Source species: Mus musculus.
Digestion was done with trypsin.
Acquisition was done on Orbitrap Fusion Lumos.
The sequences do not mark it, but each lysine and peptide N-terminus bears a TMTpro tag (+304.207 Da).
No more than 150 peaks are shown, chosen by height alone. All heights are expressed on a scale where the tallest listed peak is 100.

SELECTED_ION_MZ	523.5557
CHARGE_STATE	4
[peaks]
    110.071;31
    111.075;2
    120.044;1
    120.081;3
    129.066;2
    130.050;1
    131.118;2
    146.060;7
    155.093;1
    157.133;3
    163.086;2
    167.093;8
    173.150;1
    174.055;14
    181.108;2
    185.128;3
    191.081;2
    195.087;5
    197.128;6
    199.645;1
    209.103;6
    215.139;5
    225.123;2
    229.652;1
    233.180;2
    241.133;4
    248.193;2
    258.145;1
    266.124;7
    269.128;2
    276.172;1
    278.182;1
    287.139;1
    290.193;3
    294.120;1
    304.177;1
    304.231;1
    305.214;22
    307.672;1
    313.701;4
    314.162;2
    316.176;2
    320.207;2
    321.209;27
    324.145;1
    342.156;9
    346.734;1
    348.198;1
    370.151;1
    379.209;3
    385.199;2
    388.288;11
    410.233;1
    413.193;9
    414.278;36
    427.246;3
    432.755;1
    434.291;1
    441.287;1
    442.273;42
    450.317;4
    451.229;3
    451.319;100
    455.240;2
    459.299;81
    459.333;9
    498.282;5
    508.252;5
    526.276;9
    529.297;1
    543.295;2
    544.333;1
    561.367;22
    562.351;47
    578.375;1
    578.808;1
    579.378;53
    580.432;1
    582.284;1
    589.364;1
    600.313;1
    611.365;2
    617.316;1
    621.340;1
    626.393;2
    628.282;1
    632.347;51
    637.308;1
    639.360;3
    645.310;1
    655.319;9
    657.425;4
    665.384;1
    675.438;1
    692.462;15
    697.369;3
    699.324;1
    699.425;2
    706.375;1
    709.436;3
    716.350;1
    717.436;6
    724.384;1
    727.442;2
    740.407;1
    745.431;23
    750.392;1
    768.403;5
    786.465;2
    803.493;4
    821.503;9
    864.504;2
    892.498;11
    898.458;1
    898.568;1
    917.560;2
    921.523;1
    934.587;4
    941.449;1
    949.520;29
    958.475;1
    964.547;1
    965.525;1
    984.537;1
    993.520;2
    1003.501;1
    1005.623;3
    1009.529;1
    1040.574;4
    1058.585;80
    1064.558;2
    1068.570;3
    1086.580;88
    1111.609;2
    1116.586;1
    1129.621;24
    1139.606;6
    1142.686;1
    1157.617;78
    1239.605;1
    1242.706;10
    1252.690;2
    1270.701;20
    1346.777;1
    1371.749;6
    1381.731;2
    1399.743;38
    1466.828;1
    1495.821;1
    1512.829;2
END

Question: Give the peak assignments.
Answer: 451.319 y1 +K, 579.378 y2 +Q, 290.193 y2^2, 692.462 y3 +I, 346.734 y3^2, 821.503 y4 +E, 934.587 y5 +L, 1005.623 y6 +A, 1142.686 y7 +H, 1346.777 y9 +FG, 442.273 b1 +H, 632.347 b2 +W(kyn), 745.431 b3 +L, 892.498 b4 +F, 949.520 b5 +G, 1086.580 b6 +H, 1157.617 b7 +A, 1270.701 b8 +L, 1399.743 b9 +E, 1512.829 b10 +I, 434.291 y1-NH3, 561.367 y2-H2O, 562.351 y2-NH3, 675.438 y3-NH3, 803.493 y4-H2O, 917.560 y5-NH3, 665.384 y9-NH3^2, 307.672 b2-H2O^2, 1068.570 b6-H2O, 1139.606 b7-H2O, 1252.690 b8-H2O, 1381.731 b9-H2O, 414.278 a1, 717.436 a3, 864.504 a4, 921.523 a5, 1058.585 a6, 1129.621 a7, 1242.706 a8, 1371.749 a9, 157.133 internal-AL-CO, 167.093 internal-GH-CO, 181.108 internal-HA-CO, 185.128 internal-AL, 195.087 internal-GH, 209.103 internal-HA, 266.124 internal-GHA, 342.156 internal-FGH, 379.209 internal-GHAL, 413.193 internal-FGHA, 451.229 internal-HALE, 455.240 internal-LFGH, 508.252 internal-W(kyn)LFG, 110.071 Imm-H, 120.081 Imm-F, 305.214 cleaved tag, 111.075 Imm-H iso1

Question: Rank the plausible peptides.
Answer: HW(kyn)LFGHALEIQK
Certainty: 0.90

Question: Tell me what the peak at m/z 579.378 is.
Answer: The signal at m/z 579.378 is annotated y2: the last 2 residues (QK), charge 1+.